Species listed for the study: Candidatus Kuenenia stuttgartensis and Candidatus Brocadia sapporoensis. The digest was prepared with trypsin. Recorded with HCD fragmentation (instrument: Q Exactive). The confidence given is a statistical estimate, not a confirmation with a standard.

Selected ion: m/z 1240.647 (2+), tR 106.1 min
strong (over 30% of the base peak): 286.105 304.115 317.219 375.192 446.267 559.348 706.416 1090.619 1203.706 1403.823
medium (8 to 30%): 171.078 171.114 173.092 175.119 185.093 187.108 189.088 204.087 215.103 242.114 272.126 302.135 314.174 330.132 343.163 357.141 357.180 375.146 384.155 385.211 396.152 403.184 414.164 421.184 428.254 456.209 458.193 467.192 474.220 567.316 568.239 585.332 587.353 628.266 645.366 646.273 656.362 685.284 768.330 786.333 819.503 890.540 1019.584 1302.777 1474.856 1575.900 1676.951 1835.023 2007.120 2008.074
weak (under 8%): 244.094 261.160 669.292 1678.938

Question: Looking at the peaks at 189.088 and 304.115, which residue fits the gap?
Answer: Gap: 115.027 | Match: aspartate (D) | Residue mass: 115.027

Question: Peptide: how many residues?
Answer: It contains 25 residues.

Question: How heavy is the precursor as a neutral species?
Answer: First m/z − 1.00728, then × 2: 2479.279 Da.

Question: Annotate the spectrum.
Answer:
317.219 y3 +GLK
446.267 y4 +E
559.348 y5 +L
706.416 y6 +F
819.503 y7 +I
890.540 y8 +A
1019.584 y9 +E
1090.619 y10 +A
1203.706 y11 +L
1302.777 y12 +V
1403.823 y13 +T
1474.856 y14 +A
1575.900 y15 +T
1676.951 y16 +T
1835.023 y18 +GT
189.088 b2 +TS
304.115 b3 +D
403.184 b4 +V
474.220 b5 +A
646.273 b7 +GD
428.254 y4-H2O
171.078 b2-H2O
286.105 b3-H2O
456.209 b5-H2O
628.266 b7-H2O
685.284 b8-H2O
786.333 b9-H2O
375.192 a4
171.114 int VA
173.092 int TA
187.108 int DV-CO
215.103 int DV
244.094 int AGD
261.160 int IF
272.126 int AEA
302.135 int SDV
314.174 int LAE
343.163 int DVAG
385.211 int LAEA

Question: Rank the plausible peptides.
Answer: TSDVAGDGTTTATVLAEAIFLEGLK
Conf.: near certain

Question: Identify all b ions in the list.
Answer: b2, b3, b4, b5 and b7.